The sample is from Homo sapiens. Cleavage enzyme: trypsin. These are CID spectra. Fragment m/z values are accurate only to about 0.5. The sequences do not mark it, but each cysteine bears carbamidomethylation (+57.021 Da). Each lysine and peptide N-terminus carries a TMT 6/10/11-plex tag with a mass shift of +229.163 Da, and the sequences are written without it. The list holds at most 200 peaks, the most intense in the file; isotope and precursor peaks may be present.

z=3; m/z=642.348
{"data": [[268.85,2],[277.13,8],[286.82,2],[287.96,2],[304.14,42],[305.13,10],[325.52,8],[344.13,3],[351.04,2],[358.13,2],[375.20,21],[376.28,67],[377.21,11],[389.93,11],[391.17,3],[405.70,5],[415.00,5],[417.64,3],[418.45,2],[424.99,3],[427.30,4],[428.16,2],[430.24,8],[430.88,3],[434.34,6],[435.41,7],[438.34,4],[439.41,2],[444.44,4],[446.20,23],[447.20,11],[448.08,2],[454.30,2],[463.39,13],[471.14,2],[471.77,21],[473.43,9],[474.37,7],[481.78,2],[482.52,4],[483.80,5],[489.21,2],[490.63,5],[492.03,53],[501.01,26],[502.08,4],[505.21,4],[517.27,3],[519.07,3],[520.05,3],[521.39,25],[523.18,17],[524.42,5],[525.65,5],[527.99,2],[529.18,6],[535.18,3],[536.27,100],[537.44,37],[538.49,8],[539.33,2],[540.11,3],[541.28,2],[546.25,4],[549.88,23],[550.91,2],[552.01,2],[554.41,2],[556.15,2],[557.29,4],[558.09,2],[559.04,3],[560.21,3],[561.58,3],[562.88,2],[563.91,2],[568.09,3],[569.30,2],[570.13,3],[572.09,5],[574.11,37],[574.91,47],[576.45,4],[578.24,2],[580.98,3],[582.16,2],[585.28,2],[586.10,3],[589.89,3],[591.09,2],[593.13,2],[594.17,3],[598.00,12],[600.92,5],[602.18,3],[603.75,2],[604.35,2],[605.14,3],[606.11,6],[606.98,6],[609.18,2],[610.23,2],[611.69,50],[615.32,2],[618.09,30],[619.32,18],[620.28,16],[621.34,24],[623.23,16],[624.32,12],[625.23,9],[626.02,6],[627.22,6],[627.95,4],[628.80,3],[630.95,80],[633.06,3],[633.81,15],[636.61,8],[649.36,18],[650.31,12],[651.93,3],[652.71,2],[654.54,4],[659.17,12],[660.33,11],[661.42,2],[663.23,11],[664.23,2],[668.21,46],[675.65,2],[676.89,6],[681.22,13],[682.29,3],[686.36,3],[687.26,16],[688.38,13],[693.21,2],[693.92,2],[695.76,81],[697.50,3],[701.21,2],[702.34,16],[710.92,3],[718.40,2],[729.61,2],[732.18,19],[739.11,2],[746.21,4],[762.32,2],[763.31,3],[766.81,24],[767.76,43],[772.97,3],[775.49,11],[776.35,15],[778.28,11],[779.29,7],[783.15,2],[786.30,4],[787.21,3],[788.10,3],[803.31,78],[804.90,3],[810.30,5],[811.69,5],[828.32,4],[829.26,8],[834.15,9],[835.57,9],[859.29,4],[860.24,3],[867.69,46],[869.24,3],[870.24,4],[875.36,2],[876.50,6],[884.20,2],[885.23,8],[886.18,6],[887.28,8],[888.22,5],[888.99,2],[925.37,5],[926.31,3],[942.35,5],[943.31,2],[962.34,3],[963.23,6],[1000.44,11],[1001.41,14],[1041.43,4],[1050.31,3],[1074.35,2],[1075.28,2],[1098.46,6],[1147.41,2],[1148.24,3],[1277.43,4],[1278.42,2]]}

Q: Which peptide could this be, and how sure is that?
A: CEVPATLFEICK
Match confidence: very strong
Alternative assignments: none

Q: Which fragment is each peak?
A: 376.28 (y(1)), 377.21 (y(1) iso1), 389.93 (y(4)++ or b(1)), 463.39 (y(5)++), 492.03 (b(7)-H2O++), 501.01 (b(7)++), 536.27 (y(2)), 537.44 (y(2) iso1), 574.11 (b(8)++), 618.09 (b(3)), 649.36 (y(3)), 695.76 (b(10)++), 775.49 (b(11)++), 778.28 (y(4)), 779.29 (y(4) iso1), 786.30 (b(5)), 887.28 (b(6)), 888.22 (b(6) iso1), 1000.44 (b(7))

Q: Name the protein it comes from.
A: Gem-associated protein 4 (GEMIN4, P57678), residues 784 to 795.